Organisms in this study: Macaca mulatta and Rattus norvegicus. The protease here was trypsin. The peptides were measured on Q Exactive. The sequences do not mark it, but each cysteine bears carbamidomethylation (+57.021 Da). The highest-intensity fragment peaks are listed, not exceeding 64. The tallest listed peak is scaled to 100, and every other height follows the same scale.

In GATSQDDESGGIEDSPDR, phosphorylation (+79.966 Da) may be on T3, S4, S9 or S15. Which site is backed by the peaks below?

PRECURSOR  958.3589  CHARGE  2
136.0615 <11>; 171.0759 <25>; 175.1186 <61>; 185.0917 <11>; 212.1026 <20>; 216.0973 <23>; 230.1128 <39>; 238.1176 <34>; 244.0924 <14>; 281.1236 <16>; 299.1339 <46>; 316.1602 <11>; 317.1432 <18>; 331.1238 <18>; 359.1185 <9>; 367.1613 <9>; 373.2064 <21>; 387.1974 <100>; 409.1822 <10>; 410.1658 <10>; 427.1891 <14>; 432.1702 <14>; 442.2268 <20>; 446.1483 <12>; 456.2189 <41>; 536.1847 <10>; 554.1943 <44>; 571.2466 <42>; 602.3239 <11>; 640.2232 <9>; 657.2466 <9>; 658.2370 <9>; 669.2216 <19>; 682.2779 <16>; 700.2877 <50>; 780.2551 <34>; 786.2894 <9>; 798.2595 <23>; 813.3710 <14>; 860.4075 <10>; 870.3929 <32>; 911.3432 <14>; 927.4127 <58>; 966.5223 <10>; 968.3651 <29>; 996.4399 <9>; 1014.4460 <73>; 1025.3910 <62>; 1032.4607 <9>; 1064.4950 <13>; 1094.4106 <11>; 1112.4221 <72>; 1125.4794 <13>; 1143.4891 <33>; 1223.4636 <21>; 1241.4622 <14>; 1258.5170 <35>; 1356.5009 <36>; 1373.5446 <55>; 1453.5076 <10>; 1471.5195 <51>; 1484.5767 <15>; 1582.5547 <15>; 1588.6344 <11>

The site turns out to be S15: GATSQDDESGGIEDS[Phospho]PDR. Modification at S15 explains y4 at 554.1943, y8 at 968.3651 and y9 at 1025.3910; modification at S9 does not. A fit to y9 at 1025.3910, y10 at 1112.4221 and y13 at 1471.5195 is obtained with S15 and not with S4. For y9 at 1025.3910, y10 at 1112.4221 and y13 at 1471.5195, S15 gives a match and placement on T3 gives none.

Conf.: near certain
Fragment assignments: 175.1186 = y1, 387.1974 = y3, 554.1943 = y4, 669.2216 = y5, 798.2595 = y6, 911.3432 = y7, 968.3651 = y8, 1025.3910 = y9, 1112.4221 = y10, 1241.4622 = y11, 1356.5009 = y12, 1471.5195 = y13, 230.1128 = b3, 317.1432 = b4, 456.2189 = y4-H3PO4, 536.1847 = y4-H2O, 571.2466 = y5-H3PO4, 700.2877 = y6-H3PO4, 780.2551 = y6-H2O, 813.3710 = y7-H3PO4, 870.3929 = y8-H3PO4, 927.4127 = y9-H3PO4, 1014.4460 = y10-H3PO4, 1094.4106 = y10-H2O, 1143.4891 = y11-H3PO4, 1223.4636 = y11-H2O, 1258.5170 = y12-H3PO4, 1373.5446 = y13-H3PO4, 1453.5076 = y13-H2O, 1582.5547 = y14-NH3, 1588.6344 = y15-H3PO4, 212.1026 = b3-H2O, 299.1339 = b4-H2O, 427.1891 = b5-H2O, 657.2466 = b7-H2O, 786.2894 = b8-H2O, 216.0973 = int. SQ, 244.0924 = int. QD, 331.1238 = int. SQD, 359.1185 = int. QDD, 432.1702 = int. TSQD, 446.1483 = int. SQDD